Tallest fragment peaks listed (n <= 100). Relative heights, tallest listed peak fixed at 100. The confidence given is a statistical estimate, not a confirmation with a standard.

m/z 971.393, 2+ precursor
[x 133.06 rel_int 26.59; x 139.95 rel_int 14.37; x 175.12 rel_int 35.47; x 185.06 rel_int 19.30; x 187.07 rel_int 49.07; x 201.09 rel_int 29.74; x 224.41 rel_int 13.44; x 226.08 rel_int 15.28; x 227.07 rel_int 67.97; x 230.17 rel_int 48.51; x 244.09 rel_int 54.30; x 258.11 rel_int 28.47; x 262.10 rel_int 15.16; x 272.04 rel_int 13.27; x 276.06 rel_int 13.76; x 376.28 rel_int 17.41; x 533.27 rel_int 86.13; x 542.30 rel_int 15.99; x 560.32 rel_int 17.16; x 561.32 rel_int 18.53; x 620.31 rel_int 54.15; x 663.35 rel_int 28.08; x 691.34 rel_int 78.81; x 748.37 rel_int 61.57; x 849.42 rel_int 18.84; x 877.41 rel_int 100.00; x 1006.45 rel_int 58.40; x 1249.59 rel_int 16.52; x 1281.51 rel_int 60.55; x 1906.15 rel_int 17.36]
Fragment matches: 133.06 = y1; 262.10 = y2; 533.27 = b3; 620.31 = b4; 691.34 = b5; 748.37 = b6; 877.41 = b7; 1006.45 = b8; 1281.51 = b10; 244.09 = y2-H2O; 663.35 = a5; 849.42 = a7; 187.07 = int. GE; 201.09 = int. AE; 258.11 = int. AGE; 276.06 = int. C(cam)D; 230.17 = tag ion
Candidate: (tmt)-TSDSAGEEC(cam)DAAEGAEN (prob. 99%)
Elemental formula: C71[13C]4H117N20[15N]O37S
Monoisotopic mass: 1940.7744 Da
Explained intensity: 74%
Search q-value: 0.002
Observed mass: 1940.771 Da
Order not shown by the fragments: T1-D3, C9-D10, A11-A15

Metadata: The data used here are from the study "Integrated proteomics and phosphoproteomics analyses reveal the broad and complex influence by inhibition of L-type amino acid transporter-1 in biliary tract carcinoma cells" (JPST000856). Sampled organism(s): Homo sapiens. The sample: strain: KKU-055; material: biliary tract cancer cells; extract: whole proteome. Enzyme used for proteolysis: trypsin. Mass spectrometer used: Q Exactive.